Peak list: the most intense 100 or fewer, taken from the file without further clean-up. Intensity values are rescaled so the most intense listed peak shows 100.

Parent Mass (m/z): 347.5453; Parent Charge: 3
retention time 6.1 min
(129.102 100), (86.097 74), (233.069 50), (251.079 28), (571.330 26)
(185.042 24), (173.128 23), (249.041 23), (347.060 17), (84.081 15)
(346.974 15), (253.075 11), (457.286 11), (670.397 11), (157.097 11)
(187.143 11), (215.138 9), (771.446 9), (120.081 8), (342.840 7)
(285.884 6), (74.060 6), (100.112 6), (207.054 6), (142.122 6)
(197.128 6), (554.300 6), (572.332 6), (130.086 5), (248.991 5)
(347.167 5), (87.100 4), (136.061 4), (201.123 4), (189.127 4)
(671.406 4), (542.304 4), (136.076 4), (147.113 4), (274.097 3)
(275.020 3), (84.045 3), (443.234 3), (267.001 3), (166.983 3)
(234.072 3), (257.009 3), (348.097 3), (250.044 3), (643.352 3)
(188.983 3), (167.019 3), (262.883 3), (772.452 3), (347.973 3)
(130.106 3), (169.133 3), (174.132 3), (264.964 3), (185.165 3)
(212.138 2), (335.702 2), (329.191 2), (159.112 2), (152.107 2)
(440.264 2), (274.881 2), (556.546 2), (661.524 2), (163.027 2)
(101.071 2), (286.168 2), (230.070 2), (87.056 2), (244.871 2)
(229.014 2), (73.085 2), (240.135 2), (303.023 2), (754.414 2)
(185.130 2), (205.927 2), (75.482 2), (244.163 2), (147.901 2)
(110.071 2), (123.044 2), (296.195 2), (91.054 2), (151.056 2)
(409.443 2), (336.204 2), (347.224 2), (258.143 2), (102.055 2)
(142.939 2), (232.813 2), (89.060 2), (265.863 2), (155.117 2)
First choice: GVLTVNGPRK (99%)
Formula: C45H81N15O13
Theoretical neutral mass: 1039.6138 Da
Share of listed intensity explained: 50%
Cleavages seen: 6 of 9
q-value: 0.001
From protein: Alpha-crystallin B chain (CRYAB, P02511)
Species: Homo sapiens
Observed mass: 1039.614 Da
Fragment matches:
y1(2+) 74.060
immonium K-NH3 84.081
immonium L/I 86.097
immonium N 87.056
immonium L/I iso1 87.100
a2 129.102
y1-NH3 130.086
a2 iso1 130.106
y1 147.113
b2 157.097
int. TV-CO 173.128
int. TV-CO iso1 174.132
int. LT-CO 187.143
int. LT-H2O 197.128
int. TV 201.123
int. LT 215.138
y5(2+) 286.168
y6(2+) 335.702
y6(2+) iso1 336.204
y4-NH3 440.264
y4 457.286
y5-NH3 554.300
y5 571.330
y5 iso1 572.332
y6 670.397
y6 iso1 671.406
y7-NH3 754.414
y7 771.446
y7 iso1 772.452

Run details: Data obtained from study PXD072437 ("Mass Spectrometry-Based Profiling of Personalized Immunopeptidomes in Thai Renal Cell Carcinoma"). The sample was obtained from Homo sapiens. Sample details: material: kidney tumour tissue; clinical group: renal cell carcinoma; extract: HLA class I immunopeptides (W6/32 immunoprecipitation); fraction: 11. Enzyme field: none; sample not digested. MS used: Q Exactive HF.